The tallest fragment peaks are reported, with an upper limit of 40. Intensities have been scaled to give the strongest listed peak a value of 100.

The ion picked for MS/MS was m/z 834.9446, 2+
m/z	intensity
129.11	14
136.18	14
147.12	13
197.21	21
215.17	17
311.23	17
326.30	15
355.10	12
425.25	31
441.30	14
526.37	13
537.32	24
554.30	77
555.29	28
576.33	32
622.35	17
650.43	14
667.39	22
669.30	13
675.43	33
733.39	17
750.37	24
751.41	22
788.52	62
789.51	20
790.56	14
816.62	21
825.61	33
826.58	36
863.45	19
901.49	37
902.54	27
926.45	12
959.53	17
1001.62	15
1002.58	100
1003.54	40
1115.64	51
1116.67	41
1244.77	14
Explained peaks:
147.12,y1 +K
576.33,y5
675.43,y6 +V
788.52,y7 +L
901.49,y8 +I
1002.58,y9 +T
1115.64,y10 +I
1244.77,y11 +E
197.21,b2 +(+26.02)-IG
311.23,b3 +N
425.25,b4 +N
554.30,b5 +E
667.39,b6 +I
129.11,y1-H2O
537.32,b5-NH3
650.43,b6-NH3
750.37,b7-H2O
863.45,b8-H2O
526.37,a5
825.61,precursor-H2O 2+
555.29,b5 M+1
789.51,y7 M+1
902.54,y8 M+1
1003.54,y9 M+1
1116.67,y10 M+1
Call: (+26.02)-IGNNEITILVNDAEK (confidence 65%)
Measured neutral mass: 1667.875 Da

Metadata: Organism of origin: Arabidopsis thaliana. Sample details: material: seedlings; time: 10 days old. The enzyme used for digestion was trypsin. Recorded on Orbitrap Fusion. Fragment m/z values are accurate only to about 0.5.